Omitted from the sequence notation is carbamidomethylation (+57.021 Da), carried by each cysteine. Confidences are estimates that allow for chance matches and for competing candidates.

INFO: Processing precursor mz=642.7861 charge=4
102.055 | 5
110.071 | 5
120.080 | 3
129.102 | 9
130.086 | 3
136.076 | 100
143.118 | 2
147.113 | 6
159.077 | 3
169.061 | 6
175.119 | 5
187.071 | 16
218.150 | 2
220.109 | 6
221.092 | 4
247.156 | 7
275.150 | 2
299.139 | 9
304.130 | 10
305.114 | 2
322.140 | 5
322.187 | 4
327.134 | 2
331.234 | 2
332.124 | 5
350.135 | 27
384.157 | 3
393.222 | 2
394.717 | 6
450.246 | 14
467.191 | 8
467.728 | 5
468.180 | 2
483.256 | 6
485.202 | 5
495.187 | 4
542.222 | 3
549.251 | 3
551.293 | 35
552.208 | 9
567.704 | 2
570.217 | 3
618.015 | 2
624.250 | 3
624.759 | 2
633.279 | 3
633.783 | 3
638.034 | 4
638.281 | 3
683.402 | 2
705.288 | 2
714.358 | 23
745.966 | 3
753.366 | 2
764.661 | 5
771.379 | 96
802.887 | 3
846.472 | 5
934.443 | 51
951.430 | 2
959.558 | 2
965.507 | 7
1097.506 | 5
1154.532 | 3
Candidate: GSGLN(deam)LCEPNNKEGYYGYTGAFR
Conf.: 30%
Other candidates: GSGLNLCEPNN(deam)KEGYYGYTGAFR 25%; GSGLNLCEPN(deam)NKEGYYGYTGAFR 25%; GSGLNLCEPNNKEGYYGYTGAFR with an M+1 precursor 10%
Protein: Serotransferrin (TF, P02787) | Protein's organism: Homo sapiens | Neutral mass: 2567.115 Da
Peaks accounted for, assuming the first:
m/z 175.12: y1
m/z 322.19: y2
m/z 393.22: y3
m/z 450.25: y4
m/z 551.29: y5
m/z 714.36: y6
m/z 771.38: y7
m/z 934.44: y8
m/z 467.73: y8(2+)
m/z 1097.51: y9
m/z 1154.53: y10
m/z 753.37: y7-18
m/z 633.28: y11-18(2+)
m/z 159.08: internal-TG
m/z 169.06: internal-EG-18
m/z 187.07: internal-EG
m/z 221.09: internal-GY
m/z 299.14: internal-YY-28
m/z 304.13: internal-GYT-18
m/z 322.14: internal-GYT
m/z 327.13: internal-YY
m/z 332.12: internal-EGY-18
m/z 350.14: internal-EGY
m/z 384.16: internal-GYY
m/z 485.20: internal-YGYT
m/z 102.06: immonium E
m/z 120.08: immonium F
m/z 136.08: immonium Y
m/z 633.78: y11-18(2+) isotope

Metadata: Sampled organism(s): Homo sapiens. Fragmentation | HCD.